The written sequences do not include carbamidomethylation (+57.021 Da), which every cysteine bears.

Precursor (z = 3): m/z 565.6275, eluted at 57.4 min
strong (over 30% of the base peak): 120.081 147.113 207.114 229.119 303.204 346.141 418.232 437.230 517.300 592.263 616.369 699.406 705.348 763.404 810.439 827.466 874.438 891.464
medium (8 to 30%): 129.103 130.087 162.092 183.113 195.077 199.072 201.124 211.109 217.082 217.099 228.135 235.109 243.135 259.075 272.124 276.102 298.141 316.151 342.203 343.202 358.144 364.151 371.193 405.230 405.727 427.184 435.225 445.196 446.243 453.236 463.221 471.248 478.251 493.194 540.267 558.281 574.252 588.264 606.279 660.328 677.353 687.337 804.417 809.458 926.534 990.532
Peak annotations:
147.113	y1
303.204	y3
418.232	y4
517.300	y5
616.369	y6
763.404	y7
891.464	y8
990.532	y9
235.109	b2
364.151	b3
463.221	b4
592.263	b5
705.348	b6
804.417	b7
129.103	y1-18
130.087	y1-17
699.406	y7-64
827.466	y8-64
874.438	y8-17
437.230	y8-18^2
926.534	y9-64
217.099	b2-18
346.141	b3-18
574.252	b5-18
687.337	b6-18
207.114	a2
435.225	a4
677.353	a6
199.072	SE-18 internal
201.124	EV-28 internal
211.109	EV-18 internal
217.082	SE internal
228.135	VQ internal
229.119	EV internal
243.135	EL internal
272.124	VDG internal
276.102	QM(+15.99) internal
298.141	SEV-18 internal
316.151	SEV internal
342.203	VEL internal
371.193	VVDG internal
445.196	SEVE internal
471.248	EVEL internal
120.081	imm F
Rank 1: FSEVELVQM(+15.99)VVDGVK (prob. 0.99)
Mods: oxidation on M9
Elemental formula: C75H123N17O25S
Monoisotopic mass: 1693.8597 Da
Bond coverage: 12 of 14
Order taken from the database: F1-S2, G13-V14

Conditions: The sample was taken from Homo sapiens. Tandem mass spectra were obtained by HCD.